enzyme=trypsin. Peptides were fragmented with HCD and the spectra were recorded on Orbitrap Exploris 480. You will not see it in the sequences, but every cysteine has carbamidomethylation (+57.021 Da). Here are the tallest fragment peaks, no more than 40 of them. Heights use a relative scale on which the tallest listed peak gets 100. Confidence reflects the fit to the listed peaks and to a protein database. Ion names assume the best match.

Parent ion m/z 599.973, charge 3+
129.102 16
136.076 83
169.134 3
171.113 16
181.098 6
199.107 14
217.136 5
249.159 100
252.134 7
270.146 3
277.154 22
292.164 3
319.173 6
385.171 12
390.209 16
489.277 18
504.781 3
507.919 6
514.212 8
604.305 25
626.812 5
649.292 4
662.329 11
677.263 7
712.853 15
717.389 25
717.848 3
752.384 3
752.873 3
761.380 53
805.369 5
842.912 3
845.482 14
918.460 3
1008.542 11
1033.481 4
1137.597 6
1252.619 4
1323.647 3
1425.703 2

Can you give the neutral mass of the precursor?
A neutral mass of 1796.897 Da follows from (m/z − 1.00728) × 3.

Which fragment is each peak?
319.173 [y3], 390.209 [y4], 489.277 [y5], 604.305 [y6], 717.389 [y7], 845.482 [y8], 1008.542 [y9], 504.781 [y9 2+], 1137.597 [y10], 1252.619 [y11], 626.812 [y11 2+], 1323.647 [y12], 662.329 [y12 2+], 712.853 [y13 2+], 761.380 [y14 2+], 507.919 [y14 3+], 842.912 [y15 2+], 277.154 [b2], 752.873 [y14-NH3 2+], 249.159 [a2], 171.113 [internal VA], 181.098 [internal PT-H2O], 199.107 [internal PT], 252.134 [internal PTA-H2O], 270.146 [internal PTA], 292.164 [internal YK], 385.171 [internal PTAD], 514.212 [internal PTADE], 136.076 [imm Y]

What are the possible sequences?
LYPTADEYKLDVASGR [0.99]